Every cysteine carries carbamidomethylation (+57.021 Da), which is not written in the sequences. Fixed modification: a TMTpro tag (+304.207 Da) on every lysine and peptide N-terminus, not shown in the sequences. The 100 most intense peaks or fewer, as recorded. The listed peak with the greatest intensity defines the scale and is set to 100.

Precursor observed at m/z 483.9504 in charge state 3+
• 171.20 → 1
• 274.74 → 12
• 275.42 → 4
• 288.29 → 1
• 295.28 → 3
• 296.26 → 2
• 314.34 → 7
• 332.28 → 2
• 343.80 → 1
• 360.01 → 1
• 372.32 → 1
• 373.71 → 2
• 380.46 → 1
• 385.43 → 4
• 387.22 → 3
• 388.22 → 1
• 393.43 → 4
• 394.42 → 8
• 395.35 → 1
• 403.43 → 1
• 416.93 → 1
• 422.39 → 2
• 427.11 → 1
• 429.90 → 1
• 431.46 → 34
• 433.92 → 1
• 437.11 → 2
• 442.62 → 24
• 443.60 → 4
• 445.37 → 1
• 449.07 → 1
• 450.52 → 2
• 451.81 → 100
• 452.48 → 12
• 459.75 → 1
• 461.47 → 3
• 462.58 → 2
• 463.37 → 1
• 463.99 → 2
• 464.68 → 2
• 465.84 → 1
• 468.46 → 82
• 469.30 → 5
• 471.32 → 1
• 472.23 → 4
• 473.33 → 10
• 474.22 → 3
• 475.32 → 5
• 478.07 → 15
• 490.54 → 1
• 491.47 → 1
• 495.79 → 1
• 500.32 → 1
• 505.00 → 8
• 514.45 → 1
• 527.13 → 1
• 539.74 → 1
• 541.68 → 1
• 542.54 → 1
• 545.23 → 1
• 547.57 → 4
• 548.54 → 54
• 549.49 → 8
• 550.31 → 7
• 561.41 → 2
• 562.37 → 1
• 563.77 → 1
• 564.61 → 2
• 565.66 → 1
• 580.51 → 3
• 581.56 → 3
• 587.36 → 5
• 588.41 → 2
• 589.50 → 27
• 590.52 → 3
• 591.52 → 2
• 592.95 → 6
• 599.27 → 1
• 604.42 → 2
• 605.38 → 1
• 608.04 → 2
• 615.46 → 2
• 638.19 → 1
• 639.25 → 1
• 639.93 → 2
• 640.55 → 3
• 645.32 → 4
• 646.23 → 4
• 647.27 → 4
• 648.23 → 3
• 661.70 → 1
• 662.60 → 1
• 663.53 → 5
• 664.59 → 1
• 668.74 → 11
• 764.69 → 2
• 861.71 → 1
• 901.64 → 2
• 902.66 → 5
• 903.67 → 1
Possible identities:
- HFPTDPK - high
Monoisotopic mass: 1448.8273 Da | Precursor error: +1.4 ppm | Explained intensity: 52% | Bond coverage: 4 of 6 | Protein: Sorting nexin-22 (SNX22, Q96L94) | Location: 109-115 | Organism: Homo sapiens | Residues the ladder does not order: P3-T4, P6-K7
Peak annotations: y_2^2 274.74; b_2^2 295.28; b_4^2 394.42; y_5^2 431.46; b_1 or b_5-H2O^2 442.62; b_5^2 451.81; precursor-H2O^3 478.07; y_6^2 505.00; y_2 548.54; y_2 isotope 549.49; b_2 589.50; b_2 isotope 590.52; y_3 663.53; y_3 isotope 664.59; b_5 902.66; b_5 isotope 903.67

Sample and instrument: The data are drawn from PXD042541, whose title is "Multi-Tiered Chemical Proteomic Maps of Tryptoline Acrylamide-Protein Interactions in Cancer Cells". The sample was taken from Homo sapiens. Recorded for this sample: strain: Ramos; material: cells. Protease: trypsin. Ions fragmented via CID. Fragment m/z values are accurate only to about 0.5.